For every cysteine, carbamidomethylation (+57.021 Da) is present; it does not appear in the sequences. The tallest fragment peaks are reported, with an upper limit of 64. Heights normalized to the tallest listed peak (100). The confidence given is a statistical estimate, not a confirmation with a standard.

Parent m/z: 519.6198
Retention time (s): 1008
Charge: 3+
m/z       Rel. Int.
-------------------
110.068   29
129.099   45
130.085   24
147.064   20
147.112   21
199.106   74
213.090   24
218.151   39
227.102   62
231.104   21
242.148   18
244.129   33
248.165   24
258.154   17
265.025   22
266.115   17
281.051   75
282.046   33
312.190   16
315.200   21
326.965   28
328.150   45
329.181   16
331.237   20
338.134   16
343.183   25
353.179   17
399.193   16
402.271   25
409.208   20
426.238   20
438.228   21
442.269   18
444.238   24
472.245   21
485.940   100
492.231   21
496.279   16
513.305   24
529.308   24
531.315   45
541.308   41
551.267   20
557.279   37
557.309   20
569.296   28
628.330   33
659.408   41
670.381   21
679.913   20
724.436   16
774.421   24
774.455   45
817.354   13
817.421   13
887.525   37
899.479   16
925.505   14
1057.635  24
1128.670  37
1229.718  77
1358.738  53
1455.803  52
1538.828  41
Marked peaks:
147.112	y1 +K
218.151	y2 +A
331.237	y3 +L
402.271	y4 +A
531.315	y5 +E
659.408	y6 +K
774.421	y7 +D
887.525	y8 +I
1057.635	y10 +GL
529.308	y10^2
1128.670	y11 +A
1229.718	y12 +T
1358.738	y13 +E
1455.803	y14 +P
485.940	y14^3
199.106	b2 +TP
328.150	b3 +E
130.085	y1-17
513.305	y5-18
569.296	b11-18^2
242.148	int(AGL)
329.181	int(KEA)
442.269	int(KEAL)
Best candidate: TPETAGLIDKEALAK
Estimated confidence: 99%
PTMs: none; Calculated mass: 1555.8457 Da; Matched intensity: 45%; Cleavages seen: 13 of 14; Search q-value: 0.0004; Neutral mass: 1555.838 Da; Stretches of unproven order: G6-L7

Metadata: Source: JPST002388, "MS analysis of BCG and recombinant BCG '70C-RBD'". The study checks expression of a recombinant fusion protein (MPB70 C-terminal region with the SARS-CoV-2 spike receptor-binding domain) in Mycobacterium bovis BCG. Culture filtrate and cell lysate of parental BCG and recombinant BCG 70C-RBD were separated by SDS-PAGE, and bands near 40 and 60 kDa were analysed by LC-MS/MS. The sample: organism: Mycobacterium bovis BCG; medium: Sauton medium; extract: SDS-PAGE gel band, in-gel trypsin digest. Enzyme used for proteolysis: trypsin. Measured on TripleTOF 5600.